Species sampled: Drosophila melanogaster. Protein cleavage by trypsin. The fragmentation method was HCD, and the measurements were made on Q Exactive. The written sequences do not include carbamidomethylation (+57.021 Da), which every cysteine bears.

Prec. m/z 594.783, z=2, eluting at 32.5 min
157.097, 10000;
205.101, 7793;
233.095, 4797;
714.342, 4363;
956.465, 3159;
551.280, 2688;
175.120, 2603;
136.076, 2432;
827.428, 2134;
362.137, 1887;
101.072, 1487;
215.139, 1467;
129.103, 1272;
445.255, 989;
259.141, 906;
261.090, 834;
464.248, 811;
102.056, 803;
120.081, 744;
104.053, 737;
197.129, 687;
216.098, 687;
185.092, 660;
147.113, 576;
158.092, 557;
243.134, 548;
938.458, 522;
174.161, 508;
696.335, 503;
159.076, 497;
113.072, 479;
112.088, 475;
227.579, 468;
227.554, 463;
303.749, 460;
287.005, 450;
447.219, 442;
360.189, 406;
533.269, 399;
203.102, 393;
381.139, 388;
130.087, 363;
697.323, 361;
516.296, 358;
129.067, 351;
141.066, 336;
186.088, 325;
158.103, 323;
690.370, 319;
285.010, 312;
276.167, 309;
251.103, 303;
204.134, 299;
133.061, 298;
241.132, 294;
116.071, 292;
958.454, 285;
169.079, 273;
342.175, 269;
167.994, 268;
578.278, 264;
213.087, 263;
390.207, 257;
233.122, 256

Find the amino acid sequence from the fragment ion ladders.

The precursor sits at m/z 594.783 with charge 2+, so the neutral mass is 1187.551 Da.

Take water plus a proton (19.018) as the start and read the y series from the C-terminus:
y1 175.120: +156.102 = R
y2 276.167: +101.047 = T
y4 464.248: +188.081 = a gap that may be G + M, or S + T (this step gives no order)
y5 551.280: +87.032 = S
y6 714.342: +163.062 = Y
y7 827.428: +113.086 = L/I
y8 956.465: +129.037 = E
The gap from the last y ion to the whole peptide (MH+) is 232.09, which corresponds to a gap that may be M + T (this step gives no order)

b series from the N-terminal end, starting value H+ (1.007):
b2 233.095: +232.088 = a gap that may be M + T (this step gives no order)
b3 362.137: +129.042 = E

Reading, N- to C-terminus: [232.088 Da]ELYS[188.081 Da]TR (unresolved stretches are given as masses). Mass does not tell L from I, so L stands for either.

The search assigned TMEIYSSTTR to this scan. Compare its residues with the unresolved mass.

TM accounts for the 232.088 gap (calc. 232.088).
ST accounts for the 188.081 gap (calc. 188.080).
The peptide's calculated mass is 1187.549 Da.

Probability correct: 99%
Identified fragments: a2 (205.10), b2 (233.10), y6 (714.34), y8 (956.47), y5 (551.28), y1 (175.12), imm(Y) (136.08), y7 (827.43), b3 (362.14), internal EI-CO (215.14), y2-NH3 (259.14), internal ME (261.09), y4 (464.25), imm(E) (102.06), imm(M) (104.05), internal TT-H2O (185.09), y1-NH3 (158.09), internal EI (243.13), y8-H2O (938.46), y6-H2O (696.34), imm(R-NH3) (112.09), y4-NH3 (447.22), y3-NH3 (360.19), y5-H2O (533.27), internal TT (203.10), y6-NH3 (697.32), y2 (276.17), internal YS (251.10)